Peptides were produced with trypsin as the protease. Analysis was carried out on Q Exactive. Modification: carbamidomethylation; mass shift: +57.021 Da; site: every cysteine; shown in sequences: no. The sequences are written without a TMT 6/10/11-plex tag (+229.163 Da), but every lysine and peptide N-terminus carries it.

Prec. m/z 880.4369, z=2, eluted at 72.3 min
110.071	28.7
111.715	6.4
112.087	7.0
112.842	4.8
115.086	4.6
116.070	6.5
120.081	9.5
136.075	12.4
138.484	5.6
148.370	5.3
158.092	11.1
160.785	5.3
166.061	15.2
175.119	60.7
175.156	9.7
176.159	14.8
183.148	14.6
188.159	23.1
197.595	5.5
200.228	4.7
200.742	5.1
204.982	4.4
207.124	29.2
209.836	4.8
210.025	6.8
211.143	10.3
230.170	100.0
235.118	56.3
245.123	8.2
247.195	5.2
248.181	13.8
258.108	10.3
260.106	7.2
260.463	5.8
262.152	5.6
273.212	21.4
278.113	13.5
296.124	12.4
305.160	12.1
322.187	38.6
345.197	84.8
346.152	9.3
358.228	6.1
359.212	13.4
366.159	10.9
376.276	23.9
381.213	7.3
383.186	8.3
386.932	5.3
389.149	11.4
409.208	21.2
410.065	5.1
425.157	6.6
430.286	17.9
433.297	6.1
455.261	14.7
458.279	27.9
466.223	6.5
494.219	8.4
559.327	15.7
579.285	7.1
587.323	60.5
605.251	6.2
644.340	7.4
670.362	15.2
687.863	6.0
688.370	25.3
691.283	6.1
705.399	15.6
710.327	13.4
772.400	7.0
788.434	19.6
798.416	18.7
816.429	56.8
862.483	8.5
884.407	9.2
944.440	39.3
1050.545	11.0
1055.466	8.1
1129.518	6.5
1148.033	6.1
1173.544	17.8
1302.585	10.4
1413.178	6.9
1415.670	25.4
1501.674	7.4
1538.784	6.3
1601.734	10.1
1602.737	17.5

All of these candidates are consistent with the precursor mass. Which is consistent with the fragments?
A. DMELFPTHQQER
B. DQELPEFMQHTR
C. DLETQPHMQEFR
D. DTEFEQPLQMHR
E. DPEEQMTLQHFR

C; DLETQPHMQEFR. The b and y ion matches total 3 for A, 3 for B, 14 for C, 3 for D and 5 for E.

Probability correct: 0.99
What each peak is:
230.17 → tag ion
345.20 → b1
175.12 → y1
587.32 → b3
816.43 → b5
235.12 → int(PH)
944.44 → y7
322.19 → y2
207.12 → int(PH-CO)
110.07 → immonium H
458.28 → b2
1415.67 → y11
688.37 → b4
788.43 → a5
798.42 → b5-H2O
430.29 → a2
1173.54 → y9
559.33 → a3
670.36 → b4-H2O
710.33 → y5
305.16 → y2-NH3
389.15 → int(MQE)
158.09 → y1-NH3
1050.55 → b7
366.16 → int(PHM)
1302.59 → y10
258.11 → int(QE)
120.08 → immonium F
494.22 → int(QPHM)
1055.47 → y8-NH3
260.11 → int(MQ)
579.29 → y4
112.09 → immonium R-NH3